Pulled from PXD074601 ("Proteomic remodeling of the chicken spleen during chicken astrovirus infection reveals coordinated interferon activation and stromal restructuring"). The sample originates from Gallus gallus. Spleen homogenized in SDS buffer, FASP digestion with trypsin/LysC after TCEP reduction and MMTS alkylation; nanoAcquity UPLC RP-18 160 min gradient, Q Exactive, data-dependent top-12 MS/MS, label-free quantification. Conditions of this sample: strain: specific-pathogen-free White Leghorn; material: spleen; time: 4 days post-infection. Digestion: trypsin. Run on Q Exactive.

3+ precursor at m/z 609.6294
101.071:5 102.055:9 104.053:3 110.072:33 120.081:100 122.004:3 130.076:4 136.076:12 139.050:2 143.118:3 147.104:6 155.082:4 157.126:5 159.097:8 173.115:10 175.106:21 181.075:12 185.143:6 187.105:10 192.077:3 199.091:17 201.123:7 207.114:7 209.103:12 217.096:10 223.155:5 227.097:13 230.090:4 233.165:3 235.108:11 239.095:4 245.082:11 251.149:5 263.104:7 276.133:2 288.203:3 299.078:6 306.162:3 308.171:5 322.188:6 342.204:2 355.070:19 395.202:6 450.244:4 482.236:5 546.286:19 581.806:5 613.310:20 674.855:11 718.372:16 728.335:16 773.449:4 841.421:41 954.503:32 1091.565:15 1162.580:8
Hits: {"EDFSSVAHIIDYFQR": 0.98}
PTMs: none
Theoretical neutral mass: 1825.8635 Da
Intensity explained: 67%
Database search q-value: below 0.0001
Precursor neutral mass: 1825.866 Da
Stretches of unproven order: E1-F3, S5-V6, F13-R15
Fragment matches: 101.071: immonium Q, 102.055: a1, 110.072: immonium H, 120.081: immonium F, 136.076: immonium Y, 207.114: internal-FS-CO, 209.103: internal-AH, 217.096: internal-FS-H2O, 223.155: internal-HI-CO, 235.108: internal-FS, 251.149: internal-HI, 263.104: internal-DF, 276.133: internal-FQ, 308.171: internal-VAH, 322.188: internal-AHI, 342.204: internal-IID, 395.202: internal-SVAH, 450.244: y3, 546.286: y8^2+, 581.806: y9^2+, 613.310: y4, 674.855: y11^2+, 718.372: y12^2+, 728.335: y5, 841.421: y6, 954.503: y7, 1091.565: y8